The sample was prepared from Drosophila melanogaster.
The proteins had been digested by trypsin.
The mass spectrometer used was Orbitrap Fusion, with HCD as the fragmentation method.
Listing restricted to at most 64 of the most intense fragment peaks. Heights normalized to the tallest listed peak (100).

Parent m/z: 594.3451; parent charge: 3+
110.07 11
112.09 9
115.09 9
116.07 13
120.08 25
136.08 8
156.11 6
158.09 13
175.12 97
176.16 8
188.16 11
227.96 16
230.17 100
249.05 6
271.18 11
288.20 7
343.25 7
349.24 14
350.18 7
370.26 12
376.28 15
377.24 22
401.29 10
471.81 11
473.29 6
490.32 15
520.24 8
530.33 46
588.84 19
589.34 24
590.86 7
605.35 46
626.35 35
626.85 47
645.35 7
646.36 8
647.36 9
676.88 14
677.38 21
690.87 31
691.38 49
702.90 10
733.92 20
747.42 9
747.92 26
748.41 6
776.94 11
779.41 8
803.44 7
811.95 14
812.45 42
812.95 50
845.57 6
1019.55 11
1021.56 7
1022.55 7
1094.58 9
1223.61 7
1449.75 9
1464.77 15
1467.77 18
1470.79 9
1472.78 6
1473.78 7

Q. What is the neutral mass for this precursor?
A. Taking the proton mass 1.00728 off the m/z and then multiplying by 3 gives 1780.013 Da.

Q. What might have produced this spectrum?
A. [TMT6plex]-FLDSSK[TMT6plex]DEIIR
Reliability: confident, 99%

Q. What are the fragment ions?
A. R-NH3 immonium at 112.09, F immonium at 120.08, y1-NH3 at 158.09, y1 at 175.12, intact tag at 230.17, y2-NH3 at 271.18, y2 at 288.20, a1 at 349.24, b1 at 377.24, y3 at 401.29, b2 at 490.32, y4 at 530.33, y8²⁺ at 588.84, y8²⁺ M+1 at 589.34, b3 at 605.35, b7²⁺ at 626.35, b7²⁺ M+1 at 626.85, y5 at 645.35, y9²⁺ at 646.36, int. DSSK[TMT6plex] at 647.36, b8²⁺ at 690.87, b8²⁺ M+1 at 691.38, y10²⁺ at 702.90, b9²⁺ at 747.42, b5 at 779.41